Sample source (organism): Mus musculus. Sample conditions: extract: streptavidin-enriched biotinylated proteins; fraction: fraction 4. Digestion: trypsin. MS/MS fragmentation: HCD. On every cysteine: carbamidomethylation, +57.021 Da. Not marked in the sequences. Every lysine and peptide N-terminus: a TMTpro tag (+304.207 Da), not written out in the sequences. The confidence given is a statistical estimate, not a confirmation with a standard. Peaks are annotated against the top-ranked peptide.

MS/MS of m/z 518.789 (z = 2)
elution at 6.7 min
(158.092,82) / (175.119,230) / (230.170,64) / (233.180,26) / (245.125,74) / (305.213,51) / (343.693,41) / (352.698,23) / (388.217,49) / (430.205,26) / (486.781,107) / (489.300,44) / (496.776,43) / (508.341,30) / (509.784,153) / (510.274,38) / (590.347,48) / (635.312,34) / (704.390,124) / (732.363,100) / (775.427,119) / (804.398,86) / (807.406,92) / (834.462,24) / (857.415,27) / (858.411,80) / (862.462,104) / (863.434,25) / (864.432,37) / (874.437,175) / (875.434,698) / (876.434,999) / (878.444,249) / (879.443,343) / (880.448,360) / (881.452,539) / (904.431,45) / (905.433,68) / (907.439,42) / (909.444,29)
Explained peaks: 175.119: y1; 635.312: y6; 489.300: b2; 590.347: b3; 704.390: b4; 775.427: b5; 862.462: b6; 158.092: y1-NH3; 245.125: y2-NH3; 430.205: y4-NH3; 834.462: a6; 509.784: precursor-H2O²⁺; 510.274: precursor-NH3²⁺; 305.213: tag ion
Candidate: PSTNASR
Assignment confidence: very strong, 99%
Next best: none in contention
Formula: C36[13C]7H74N12[15N]2O15
Intensity explained: 21%
Cleavages seen: 6 of 6
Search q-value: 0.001
Organism: Mus musculus